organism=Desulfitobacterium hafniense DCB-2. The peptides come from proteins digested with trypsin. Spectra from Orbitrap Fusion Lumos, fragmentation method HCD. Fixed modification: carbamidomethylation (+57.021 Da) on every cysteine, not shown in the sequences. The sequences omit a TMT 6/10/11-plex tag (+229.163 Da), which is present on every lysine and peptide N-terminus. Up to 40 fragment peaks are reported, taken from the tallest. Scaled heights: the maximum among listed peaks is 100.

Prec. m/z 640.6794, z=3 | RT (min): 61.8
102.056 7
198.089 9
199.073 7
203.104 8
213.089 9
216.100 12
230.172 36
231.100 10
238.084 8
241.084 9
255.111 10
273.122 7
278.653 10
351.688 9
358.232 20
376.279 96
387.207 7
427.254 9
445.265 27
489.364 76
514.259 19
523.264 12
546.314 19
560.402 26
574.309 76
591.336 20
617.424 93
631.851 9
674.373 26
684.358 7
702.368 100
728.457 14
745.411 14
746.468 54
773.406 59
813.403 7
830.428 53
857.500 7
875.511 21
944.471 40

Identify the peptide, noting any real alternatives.
GASEQAGNTEEGALK (0.99)

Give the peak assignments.
* 102.056 = E immonium
* 198.089 = internal NT-H2O
* 203.104 = internal TE-CO
* 213.089 = internal TE-H2O
* 216.100 = internal NT
* 230.172 = intact tag
* 231.100 = internal TE
* 255.111 = internal GNT-H2O
* 273.122 = internal GNT
* 358.232 = b2
* 376.279 = y1
* 427.254 = b3-H2O
* 445.265 = b3
* 489.364 = y2
* 546.314 = a4
* 560.402 = y3
* 574.309 = b4
* 617.424 = y4
* 674.373 = a5
* 684.358 = b5-H2O
* 702.368 = b5
* 728.457 = y5-H2O
* 745.411 = a6
* 746.468 = y5
* 773.406 = b6
* 813.403 = b7-NH3
* 830.428 = b7
* 857.500 = y6-H2O
* 875.511 = y6
* 944.471 = b8

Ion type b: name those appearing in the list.
b2, b3, b4, b5, b6, b7 and b8.